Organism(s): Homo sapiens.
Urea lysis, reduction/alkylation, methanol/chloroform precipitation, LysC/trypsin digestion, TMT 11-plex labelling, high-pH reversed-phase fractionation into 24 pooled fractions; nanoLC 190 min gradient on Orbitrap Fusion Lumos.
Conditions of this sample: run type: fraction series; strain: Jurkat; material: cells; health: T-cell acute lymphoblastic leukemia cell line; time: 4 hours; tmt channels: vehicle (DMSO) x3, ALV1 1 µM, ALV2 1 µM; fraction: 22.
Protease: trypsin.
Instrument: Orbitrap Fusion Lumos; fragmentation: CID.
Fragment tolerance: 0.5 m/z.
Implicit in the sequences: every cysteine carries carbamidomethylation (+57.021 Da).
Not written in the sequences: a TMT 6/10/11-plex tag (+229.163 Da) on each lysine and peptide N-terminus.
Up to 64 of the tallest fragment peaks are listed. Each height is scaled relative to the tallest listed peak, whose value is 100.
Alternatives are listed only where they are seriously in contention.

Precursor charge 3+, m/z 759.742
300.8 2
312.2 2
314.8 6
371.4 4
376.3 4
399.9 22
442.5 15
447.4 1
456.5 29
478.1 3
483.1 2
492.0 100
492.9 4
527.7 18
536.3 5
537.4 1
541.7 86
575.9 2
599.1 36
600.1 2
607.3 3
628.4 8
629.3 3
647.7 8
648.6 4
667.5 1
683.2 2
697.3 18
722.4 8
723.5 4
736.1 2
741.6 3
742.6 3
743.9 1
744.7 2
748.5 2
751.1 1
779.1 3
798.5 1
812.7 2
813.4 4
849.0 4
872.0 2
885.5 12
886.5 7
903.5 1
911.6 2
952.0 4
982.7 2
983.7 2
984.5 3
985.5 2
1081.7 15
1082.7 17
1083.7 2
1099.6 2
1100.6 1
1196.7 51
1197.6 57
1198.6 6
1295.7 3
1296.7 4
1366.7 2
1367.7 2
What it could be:
#1 GFGHIGIAVPDVYS[Formyl]ACK	very likely, 90%
PTMs: formylation on S14; Bonds covered: 13 of 16; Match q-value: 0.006; From protein: Lactoylglutathione lyase (GLO1, Q04760); Position in protein: 124-140; Taxon: Homo sapiens; Stretches of unproven order: G1-H4
Fragment ions:
300.8 2 unknown
312.2 2 unknown
314.8 6 b4++
371.4 4 b5++
376.3 4 y1
399.9 22 b6++
442.5 15 unknown
447.4 1 unknown
456.5 29 b7++
478.1 3 unknown
483.1 2 unknown
492.0 100 b8++
492.9 4 unknown
527.7 18 unknown
536.3 5 y2
537.4 1 y2 isotope
541.7 86 b9++
575.9 2 unknown
599.1 36 y8++
600.1 2 unknown
607.3 3 y3
628.4 8 b4
629.3 3 b4 isotope
647.7 8 b11++
648.6 4 unknown
667.5 1 unknown
683.2 2 unknown
697.3 18 b12++
722.4 8 y4
723.5 4 unknown
736.1 2 unknown
741.6 3 b5
742.6 3 unknown
743.9 1 unknown
744.7 2 unknown
748.5 2 unknown
751.1 1 unknown
779.1 3 unknown
798.5 1 b6
812.7 2 unknown
813.4 4 unknown
849.0 4 unknown
872.0 2 unknown
885.5 12 y5
886.5 7 y5 isotope
903.5 1 unknown
911.6 2 unknown
952.0 4 unknown
982.7 2 b8
983.7 2 unknown
984.5 3 y6
985.5 2 y6 isotope
1081.7 15 b9
1082.7 17 unknown
1083.7 2 unknown
1099.6 2 y7
1100.6 1 unknown
1196.7 51 y8
1197.6 57 unknown
1198.6 6 unknown
1295.7 3 y9
1296.7 4 unknown
1366.7 2 y10
1367.7 2 unknown